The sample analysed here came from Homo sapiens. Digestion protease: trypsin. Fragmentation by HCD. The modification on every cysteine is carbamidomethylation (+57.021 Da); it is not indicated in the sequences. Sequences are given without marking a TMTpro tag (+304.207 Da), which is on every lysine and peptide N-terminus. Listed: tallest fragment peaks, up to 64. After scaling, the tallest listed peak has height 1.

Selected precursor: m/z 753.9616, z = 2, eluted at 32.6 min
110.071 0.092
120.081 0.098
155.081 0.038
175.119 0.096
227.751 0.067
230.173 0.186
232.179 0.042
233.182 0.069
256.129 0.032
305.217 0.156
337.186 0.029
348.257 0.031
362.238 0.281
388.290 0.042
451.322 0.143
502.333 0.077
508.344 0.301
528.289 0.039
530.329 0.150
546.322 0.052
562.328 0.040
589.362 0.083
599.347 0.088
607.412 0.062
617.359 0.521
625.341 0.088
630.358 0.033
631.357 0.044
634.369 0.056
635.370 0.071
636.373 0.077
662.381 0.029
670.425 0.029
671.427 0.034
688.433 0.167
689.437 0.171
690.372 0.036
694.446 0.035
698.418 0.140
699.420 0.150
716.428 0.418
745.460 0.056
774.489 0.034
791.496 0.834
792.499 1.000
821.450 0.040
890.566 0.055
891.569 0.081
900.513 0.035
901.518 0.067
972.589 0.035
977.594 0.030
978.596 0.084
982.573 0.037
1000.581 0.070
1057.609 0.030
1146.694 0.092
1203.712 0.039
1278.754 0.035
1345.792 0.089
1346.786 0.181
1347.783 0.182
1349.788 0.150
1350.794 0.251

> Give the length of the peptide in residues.
The peptide is 10 residues long.

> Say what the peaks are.
256.129: int PAS | 305.217: intact tag | 362.238: b1 | 451.322: y1 | 502.333: a3 | 508.344: y2 | 530.329: b3 | 589.362: a4 | 599.347: b4-18 | 607.412: y3 | 617.359: b4 | 688.433: a5 | 694.446: y4 | 698.418: b5-18 | 716.428: b5 | 791.496: y5 | 890.566: y6 | 900.513: b7 | 977.594: y7

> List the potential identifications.
GPASVPSVGK
Match probability: 0.99